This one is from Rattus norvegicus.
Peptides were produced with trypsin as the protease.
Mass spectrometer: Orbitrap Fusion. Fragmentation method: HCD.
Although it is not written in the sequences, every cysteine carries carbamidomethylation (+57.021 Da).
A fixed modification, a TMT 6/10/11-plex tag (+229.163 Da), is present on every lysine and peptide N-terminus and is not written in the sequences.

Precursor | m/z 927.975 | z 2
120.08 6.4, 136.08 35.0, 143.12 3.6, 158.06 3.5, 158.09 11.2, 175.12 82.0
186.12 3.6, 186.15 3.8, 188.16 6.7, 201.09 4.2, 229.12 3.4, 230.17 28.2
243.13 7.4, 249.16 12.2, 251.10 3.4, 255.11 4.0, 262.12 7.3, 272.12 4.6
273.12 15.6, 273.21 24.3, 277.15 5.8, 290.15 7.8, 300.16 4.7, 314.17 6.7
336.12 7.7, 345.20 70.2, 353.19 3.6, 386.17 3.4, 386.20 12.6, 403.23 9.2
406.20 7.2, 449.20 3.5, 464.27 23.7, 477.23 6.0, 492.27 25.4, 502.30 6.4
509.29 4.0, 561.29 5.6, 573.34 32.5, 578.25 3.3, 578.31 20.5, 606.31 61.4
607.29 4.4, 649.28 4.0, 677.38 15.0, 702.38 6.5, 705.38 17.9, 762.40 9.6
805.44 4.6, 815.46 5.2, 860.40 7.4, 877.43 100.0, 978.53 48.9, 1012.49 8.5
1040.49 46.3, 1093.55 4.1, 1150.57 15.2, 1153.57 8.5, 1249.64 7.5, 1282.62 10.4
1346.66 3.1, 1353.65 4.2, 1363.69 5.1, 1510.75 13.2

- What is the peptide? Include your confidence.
  DFNVGDYIEAVLDR (prob. 99%)

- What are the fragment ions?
  - Imm-F, 120.08
- Imm-Y, 136.08
- y1-NH3, 158.09
- y1, 175.12
- int(EA), 201.09
- int(LD), 229.12
- whole tag, 230.17
- int(IE), 243.13
- int(YI-CO), 249.16
- int(FN), 262.12
- int(VGD), 272.12
- y2-NH3, 273.12
- int(YI), 277.15
- y2, 290.15
- int(EAV), 300.16
- int(IEA), 314.17
- int(GDY), 336.12
- b1, 345.20
- int(NVGD), 386.17
- y3-NH3, 386.20
- y3, 403.23
- int(YIE), 406.20
- int(GDYI), 449.20
- a2, 464.27
- int(YIEA), 477.23
- b2, 492.27
- y4, 502.30
- y5, 573.34
- a3, 578.31
- b3, 606.31
- a4, 677.38
- y6, 702.38
- b4, 705.38
- b5, 762.40
- y7, 815.46
- b6-NH3, 860.40
- b6, 877.43
- y8, 978.53
- a7, 1012.49
- b7, 1040.49
- y9, 1093.55
- y10, 1150.57
- b8, 1153.57
- y11, 1249.64
- b9, 1282.62
- y12-NH3, 1346.66
- b10, 1353.65
- y12, 1363.69
- y13, 1510.75

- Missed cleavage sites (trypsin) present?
  Missed sites: 0.

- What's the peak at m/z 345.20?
  The annotation at m/z 345.20 is b1, which stands for the first residue (D), charge 1+.

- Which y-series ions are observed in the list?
  y1, y2, y3, y4, y5, y6, y7, y8, y9, y10, y11, y12 and y13.

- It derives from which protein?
  Glycogen phosphorylase, brain form (Pygb, P53534), residues 257 to 270.